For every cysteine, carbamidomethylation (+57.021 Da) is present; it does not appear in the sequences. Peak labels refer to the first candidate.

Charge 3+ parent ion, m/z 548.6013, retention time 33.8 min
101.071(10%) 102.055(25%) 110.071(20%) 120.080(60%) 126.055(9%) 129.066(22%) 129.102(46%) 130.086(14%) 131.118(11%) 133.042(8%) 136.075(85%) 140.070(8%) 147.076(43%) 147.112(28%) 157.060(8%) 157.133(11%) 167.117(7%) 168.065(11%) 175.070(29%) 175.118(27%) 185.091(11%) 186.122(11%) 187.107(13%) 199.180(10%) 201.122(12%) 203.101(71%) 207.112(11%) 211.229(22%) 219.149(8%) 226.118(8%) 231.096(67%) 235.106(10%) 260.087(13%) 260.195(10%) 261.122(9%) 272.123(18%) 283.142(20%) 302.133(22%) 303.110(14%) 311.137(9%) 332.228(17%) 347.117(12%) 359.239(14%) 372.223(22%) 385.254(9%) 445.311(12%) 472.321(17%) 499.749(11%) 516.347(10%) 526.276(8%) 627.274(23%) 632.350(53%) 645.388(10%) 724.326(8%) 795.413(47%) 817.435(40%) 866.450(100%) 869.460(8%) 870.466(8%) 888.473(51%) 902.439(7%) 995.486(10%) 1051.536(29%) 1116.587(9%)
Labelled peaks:
y1: 147.11
y3: 332.23
y4: 445.31
y5: 516.35
y6: 645.39
y8: 817.44
y9: 888.47
y10: 1051.54
y10++: 526.28
b2: 175.07
b4: 347.12
y1-H2O: 129.10
y1-NH3: 130.09
y9-H2O: 870.47
b2-H2O: 157.06
a2: 147.08
SGD internal: 260.09
GDV internal: 272.12
E immonium: 102.06
F immonium: 120.08
Y immonium: 136.08
Hits:
#1 SSGDVFYAGDEAIGKK [very high, 99%]
Calculated mass: 1642.7839 Da
Precursor error: -1.1 ppm
Backbone bonds with an ion: 10 of 15

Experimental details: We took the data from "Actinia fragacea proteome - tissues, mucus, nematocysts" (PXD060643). Organism(s): Actinia fragacea. Experimental condition: extract: SDT buffer protein extract, trypsin digest. Protease: trypsin. The spectra were recorded on Q Exactive HF.